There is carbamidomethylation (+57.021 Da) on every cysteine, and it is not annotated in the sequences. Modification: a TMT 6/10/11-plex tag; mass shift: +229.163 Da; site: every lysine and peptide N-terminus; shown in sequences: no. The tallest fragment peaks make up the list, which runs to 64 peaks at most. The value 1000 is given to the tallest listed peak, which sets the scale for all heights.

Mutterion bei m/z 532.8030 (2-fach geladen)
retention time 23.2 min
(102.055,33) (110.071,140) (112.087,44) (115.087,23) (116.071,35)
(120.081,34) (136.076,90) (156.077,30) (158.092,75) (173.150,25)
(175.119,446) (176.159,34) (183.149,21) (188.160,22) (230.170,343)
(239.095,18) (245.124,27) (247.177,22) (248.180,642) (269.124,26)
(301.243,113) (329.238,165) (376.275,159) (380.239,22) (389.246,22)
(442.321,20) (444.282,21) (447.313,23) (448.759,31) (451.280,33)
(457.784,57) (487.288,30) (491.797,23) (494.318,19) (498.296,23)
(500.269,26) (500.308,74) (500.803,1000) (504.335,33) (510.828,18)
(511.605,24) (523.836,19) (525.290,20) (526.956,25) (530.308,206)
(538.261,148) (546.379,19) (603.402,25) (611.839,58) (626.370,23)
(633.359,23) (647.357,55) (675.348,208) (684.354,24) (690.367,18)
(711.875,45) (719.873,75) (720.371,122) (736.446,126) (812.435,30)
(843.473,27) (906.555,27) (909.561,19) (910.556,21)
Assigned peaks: y1 +R (175.119), b4 (690.367), y1-NH3 (158.092), y2-NH3 (245.124), b4-CH4SO (626.370), precursor-CH4SO(2+) (500.803), imm(E) (102.055), imm(R-NH3) (112.087), whole tag (230.170)
Suggested sequence: M[Oxidation]EAILSR
Estimated confidence: strong
Elemental formula: C42[13C]4H82N11[15N]O14S; Monoisotopic mass: 1063.5899 Da; Precursor error: +1.5 ppm; Intensity explained: 37%; From protein: Phosphotransacetylase family protein (DQK91_02045, A0A6P1ZLQ5); Location: 317-323; Observed mass: 1063.591 Da; Stretches of unproven order: M1-I4, L5-S6

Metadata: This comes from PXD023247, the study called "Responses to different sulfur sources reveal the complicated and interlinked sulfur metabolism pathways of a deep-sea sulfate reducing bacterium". Source species: Oceanidesulfovibrio marinus. Conditions of this sample: run type: fraction series; strain: CS1; material: cells. The digestion used trypsin. Instrument and fragmentation method: Q Exactive Plus, HCD.